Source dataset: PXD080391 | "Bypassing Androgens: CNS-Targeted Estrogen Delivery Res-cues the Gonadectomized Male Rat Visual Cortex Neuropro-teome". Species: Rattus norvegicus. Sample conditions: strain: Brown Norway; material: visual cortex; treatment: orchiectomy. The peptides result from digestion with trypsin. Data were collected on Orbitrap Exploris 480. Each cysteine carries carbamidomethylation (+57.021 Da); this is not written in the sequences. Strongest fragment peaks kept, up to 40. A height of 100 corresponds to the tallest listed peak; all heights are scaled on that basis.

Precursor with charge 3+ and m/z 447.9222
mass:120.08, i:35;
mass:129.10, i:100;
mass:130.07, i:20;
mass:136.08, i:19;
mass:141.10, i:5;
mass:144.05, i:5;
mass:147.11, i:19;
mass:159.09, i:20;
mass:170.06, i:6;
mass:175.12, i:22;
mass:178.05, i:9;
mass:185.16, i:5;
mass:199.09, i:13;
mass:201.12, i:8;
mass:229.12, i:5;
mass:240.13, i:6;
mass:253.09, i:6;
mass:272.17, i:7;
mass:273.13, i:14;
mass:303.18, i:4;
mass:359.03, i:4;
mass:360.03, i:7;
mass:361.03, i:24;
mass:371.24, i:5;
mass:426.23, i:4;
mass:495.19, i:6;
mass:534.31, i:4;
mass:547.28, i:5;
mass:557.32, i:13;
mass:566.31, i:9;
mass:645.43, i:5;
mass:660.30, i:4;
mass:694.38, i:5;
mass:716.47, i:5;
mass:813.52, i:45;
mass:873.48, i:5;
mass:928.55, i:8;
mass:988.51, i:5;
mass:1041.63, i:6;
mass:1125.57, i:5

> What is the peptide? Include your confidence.
* NWLDPAKEIKK: confident

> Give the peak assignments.
129.10 y1-H2O
147.11 y1
159.09 immonium W
273.13 a2
426.23 PAKE internal
645.43 y5
716.47 y6
813.52 y7
928.55 y8
1041.63 y9

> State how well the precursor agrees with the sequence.
Compared with the calculated m/z (447.9224), the error amounts to -0.3 ppm.

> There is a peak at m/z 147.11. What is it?
The peak at m/z 147.11 is y1: the last residue (K), charge 1+.